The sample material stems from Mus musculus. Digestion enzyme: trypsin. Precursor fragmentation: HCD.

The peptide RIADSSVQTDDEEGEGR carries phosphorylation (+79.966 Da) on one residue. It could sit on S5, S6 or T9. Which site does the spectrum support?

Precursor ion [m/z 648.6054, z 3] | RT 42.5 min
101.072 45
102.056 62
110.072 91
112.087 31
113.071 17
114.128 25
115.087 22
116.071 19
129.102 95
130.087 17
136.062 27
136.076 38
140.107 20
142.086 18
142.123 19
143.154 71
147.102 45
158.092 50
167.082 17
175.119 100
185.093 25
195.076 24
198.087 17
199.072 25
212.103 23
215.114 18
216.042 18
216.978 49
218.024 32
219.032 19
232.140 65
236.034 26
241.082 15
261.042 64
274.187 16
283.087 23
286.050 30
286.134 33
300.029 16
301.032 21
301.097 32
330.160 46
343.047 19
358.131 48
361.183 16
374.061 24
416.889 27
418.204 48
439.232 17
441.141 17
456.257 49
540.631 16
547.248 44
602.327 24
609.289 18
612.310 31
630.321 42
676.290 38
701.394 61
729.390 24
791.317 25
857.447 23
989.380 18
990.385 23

The peptide is RIADSSVQT[+79.9663]DDEEGEGR, with the modification on T9. For b6 at 630.321, b7 at 729.390 and b8 at 857.447, T9 gives a match and placement on S6 gives none. b6 at 630.321, b7 at 729.390 and b8 at 857.447 can be matched with the modification on T9, but not with it on S5.

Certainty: 99%
Peak labels:
  101.072 Q immonium
  102.056 E immonium
  112.087 R-NH3 immonium
  158.092 y1-NH3
  175.119 y1
  215.114 y2-NH3
  232.140 y2
  361.183 y3
  418.204 y4
  439.232 b4-NH3
  456.257 b4
  547.248 y5
  602.327 a6
  612.310 b6-H2O
  630.321 b6
  676.290 y6
  701.394 a7
  729.390 b7
  791.317 y7
  857.447 b8
  989.380 y9-H3PO4